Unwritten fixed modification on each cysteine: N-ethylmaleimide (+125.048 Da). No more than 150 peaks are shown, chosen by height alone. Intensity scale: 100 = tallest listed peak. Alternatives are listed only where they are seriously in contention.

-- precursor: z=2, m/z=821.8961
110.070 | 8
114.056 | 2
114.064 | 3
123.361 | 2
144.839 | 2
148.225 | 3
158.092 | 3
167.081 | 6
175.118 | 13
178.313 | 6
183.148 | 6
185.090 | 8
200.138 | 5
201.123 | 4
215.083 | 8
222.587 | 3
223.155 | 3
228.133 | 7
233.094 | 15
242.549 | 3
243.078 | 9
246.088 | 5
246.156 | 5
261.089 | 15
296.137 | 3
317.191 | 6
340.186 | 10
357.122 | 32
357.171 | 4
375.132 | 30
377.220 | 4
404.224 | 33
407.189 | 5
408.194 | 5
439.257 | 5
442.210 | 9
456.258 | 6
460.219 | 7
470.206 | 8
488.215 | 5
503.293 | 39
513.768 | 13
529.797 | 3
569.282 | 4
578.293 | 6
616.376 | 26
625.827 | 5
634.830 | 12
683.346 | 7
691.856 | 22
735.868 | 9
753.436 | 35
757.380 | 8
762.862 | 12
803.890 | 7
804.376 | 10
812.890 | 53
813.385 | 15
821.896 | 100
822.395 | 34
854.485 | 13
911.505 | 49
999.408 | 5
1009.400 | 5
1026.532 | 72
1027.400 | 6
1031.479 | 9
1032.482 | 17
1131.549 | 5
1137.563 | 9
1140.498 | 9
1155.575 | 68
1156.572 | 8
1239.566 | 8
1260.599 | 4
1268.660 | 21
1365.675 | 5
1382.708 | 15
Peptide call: EMNLEDGTHIVSAAR 0.99
Mass error: -0.3 ppm
Intensity explained: 83%
Backbone bonds with an ion: 14 of 14
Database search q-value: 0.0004
Observed mass: 1641.778 Da
Annotated peaks:
110.070,immonium H
158.092,y1-NH3
175.118,y1
200.138,int. NL-CO
228.133,int. NL
233.094,a2
243.078,b2-H2O
246.088,int. MN
246.156,y2
261.089,b2
296.137,int. GTH
317.191,y3
357.122,b3-H2O
375.132,b3
377.220,y7²⁺
404.224,y4
456.258,y9²⁺
460.219,a4
470.206,b4-H2O
488.215,b4
503.293,y5
513.768,y10²⁺
569.282,y11-H2O²⁺
578.293,y11²⁺
616.376,y6
625.827,y12-H2O²⁺
634.830,y12²⁺
683.346,y13-NH3²⁺
691.856,y13²⁺
753.436,y7
757.380,y14²⁺
812.890,prec-H2O²⁺
813.385,prec-H2O²⁺ iso1
821.896,prec²⁺
822.395,prec²⁺ iso1
854.485,y8
911.505,y9
1009.400,b9-H2O
1026.532,y10
1137.563,y11-H2O
1140.498,b10
1155.575,y11
1156.572,y11 iso1
1239.566,b11
1268.660,y12
1365.675,y13-NH3
1382.708,y13

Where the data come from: Organisms in this study: Yarrowia lipolytica and Rhodotorula toruloides. Protein digestion was performed with trypsin. The data were collected using HCD fragmentation.